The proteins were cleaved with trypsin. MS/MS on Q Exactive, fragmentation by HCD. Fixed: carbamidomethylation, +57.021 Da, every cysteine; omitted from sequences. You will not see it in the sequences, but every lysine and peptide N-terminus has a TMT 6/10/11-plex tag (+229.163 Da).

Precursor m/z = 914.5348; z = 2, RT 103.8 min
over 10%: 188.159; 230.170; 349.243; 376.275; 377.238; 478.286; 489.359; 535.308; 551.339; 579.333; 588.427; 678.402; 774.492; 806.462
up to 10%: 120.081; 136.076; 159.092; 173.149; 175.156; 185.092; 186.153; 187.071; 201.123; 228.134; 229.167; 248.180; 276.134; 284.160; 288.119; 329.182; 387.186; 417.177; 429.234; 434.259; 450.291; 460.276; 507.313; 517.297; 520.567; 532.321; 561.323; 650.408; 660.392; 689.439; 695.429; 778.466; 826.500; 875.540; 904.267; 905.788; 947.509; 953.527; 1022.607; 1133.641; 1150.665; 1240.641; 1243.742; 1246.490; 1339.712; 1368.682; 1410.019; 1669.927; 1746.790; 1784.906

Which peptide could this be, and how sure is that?
* FTTVQFTGEVLK 0.99

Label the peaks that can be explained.
F immonium (120.081); GE internal (187.071); TV internal (201.123); VQ internal (228.134); tag ion (230.170); QF internal (276.134); TGE internal (288.119); TVQ internal (329.182); a1+ (349.243); y1+ (376.275); b1+ (377.238); TGEV internal (387.186); a2+ (450.291); b2-H2O+ (460.276); b2+ (478.286); y2+ (489.359); a3+ (551.339); b3-H2O+ (561.323); b3+ (579.333); y3+ (588.427); a4+ (650.408); b4-H2O+ (660.392); b4+ (678.402); y5+ (774.492); a5+ (778.466); b5+ (806.462); y6+ (875.540); b6+ (953.527); y7+ (1022.607); y8-NH3+ (1133.641); y8+ (1150.665); b9+ (1240.641); b10+ (1339.712)

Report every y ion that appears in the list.
y1, y2, y3, y5, y6, y7 and y8.

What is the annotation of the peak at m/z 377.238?
For m/z 377.238, the assignment is b1+: the first residue (F), charge 1+.

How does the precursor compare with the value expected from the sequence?
Error +0.1 ppm vs. calculated m/z 914.5347.

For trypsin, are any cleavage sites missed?
Count: 0.